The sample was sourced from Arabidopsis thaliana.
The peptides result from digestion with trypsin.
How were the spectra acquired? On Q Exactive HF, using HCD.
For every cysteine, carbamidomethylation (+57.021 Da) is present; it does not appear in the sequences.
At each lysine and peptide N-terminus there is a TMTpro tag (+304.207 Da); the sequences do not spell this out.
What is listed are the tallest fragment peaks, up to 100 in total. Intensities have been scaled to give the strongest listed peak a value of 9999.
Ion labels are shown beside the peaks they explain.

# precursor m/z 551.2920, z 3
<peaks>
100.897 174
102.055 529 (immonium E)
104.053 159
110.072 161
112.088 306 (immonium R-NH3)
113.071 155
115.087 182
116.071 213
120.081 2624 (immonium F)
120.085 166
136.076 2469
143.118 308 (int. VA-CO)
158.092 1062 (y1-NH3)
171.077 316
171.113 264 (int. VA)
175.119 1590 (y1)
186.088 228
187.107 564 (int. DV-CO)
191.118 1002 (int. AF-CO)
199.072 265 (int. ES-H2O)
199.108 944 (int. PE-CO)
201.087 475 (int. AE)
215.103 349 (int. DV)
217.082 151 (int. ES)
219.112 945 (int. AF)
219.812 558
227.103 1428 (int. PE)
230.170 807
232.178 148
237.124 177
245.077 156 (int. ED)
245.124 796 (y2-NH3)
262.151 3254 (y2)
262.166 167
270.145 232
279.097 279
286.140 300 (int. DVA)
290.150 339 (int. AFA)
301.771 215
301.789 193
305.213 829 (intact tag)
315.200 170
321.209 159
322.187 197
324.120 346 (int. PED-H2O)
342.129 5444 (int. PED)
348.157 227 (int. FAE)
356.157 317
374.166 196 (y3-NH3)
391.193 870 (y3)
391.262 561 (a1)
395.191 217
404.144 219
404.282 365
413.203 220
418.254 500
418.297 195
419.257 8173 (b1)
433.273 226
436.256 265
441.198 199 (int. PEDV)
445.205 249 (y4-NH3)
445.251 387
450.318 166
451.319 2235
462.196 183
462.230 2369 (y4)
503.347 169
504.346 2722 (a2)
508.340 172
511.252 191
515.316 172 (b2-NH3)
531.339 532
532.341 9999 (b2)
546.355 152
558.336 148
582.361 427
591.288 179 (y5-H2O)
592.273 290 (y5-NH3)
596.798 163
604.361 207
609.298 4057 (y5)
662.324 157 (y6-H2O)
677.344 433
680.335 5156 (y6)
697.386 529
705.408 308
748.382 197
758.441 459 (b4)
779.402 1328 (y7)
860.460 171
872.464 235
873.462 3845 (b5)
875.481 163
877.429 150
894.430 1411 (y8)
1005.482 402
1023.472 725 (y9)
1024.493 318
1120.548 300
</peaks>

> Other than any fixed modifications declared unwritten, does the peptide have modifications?
No, nothing to report.

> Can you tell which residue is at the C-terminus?
Arginine [R].

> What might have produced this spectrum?
1. NIPEDVAFAESR	firm

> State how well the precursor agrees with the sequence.
m/z (calc) = 551.2919; error = +0.2 ppm.

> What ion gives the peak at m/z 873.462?
The peak at m/z 873.462 comes from b5, that is, the first 5 residues (NIPED), charge 1+.

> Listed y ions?
y1, y2, y3, y4, y5, y6, y7, y8 and y9.

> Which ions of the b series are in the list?
b1, b2, b4 and b5.